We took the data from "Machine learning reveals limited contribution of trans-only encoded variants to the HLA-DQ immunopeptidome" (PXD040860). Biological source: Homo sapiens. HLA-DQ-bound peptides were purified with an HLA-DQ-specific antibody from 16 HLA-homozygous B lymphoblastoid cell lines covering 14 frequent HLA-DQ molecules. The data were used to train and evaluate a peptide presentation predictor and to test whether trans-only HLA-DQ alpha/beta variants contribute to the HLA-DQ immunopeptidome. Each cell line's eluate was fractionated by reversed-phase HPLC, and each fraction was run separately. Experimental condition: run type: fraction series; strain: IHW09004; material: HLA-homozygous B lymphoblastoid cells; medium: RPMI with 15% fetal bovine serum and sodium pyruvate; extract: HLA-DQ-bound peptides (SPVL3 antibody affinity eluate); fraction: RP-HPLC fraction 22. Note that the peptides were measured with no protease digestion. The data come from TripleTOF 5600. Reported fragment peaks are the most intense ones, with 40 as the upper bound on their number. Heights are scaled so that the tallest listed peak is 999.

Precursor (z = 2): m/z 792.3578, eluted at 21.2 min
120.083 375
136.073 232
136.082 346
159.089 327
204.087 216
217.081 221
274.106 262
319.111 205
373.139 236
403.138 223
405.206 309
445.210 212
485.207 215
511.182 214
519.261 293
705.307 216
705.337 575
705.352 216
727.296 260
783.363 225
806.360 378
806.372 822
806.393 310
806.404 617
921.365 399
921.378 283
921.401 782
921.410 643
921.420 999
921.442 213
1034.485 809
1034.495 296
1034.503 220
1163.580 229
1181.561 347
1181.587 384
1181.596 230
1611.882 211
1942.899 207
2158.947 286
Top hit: GESEFLDTWNRET (99%)
Chemical formula: C68H98N18O26
Calculated monoisotopic mass: 1582.6900 Da
Precursor error: +7.0 ppm
Intensity explained: 32%
Cleavages seen: 8 of 12
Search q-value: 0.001
Protein match: Tumor necrosis factor receptor superfamily member 5 (CD40, P25942)
Position in protein: 63-75
Precursor neutral mass: 1582.701 Da
Fragment matches: 120.083 Imm-F, 159.089 Imm-W, 274.106 b3, 403.138 b4, 405.206 y3, 519.261 y4, 705.337 y5, 806.372 y6, 921.410 y7, 1034.495 y8, 1181.561 y9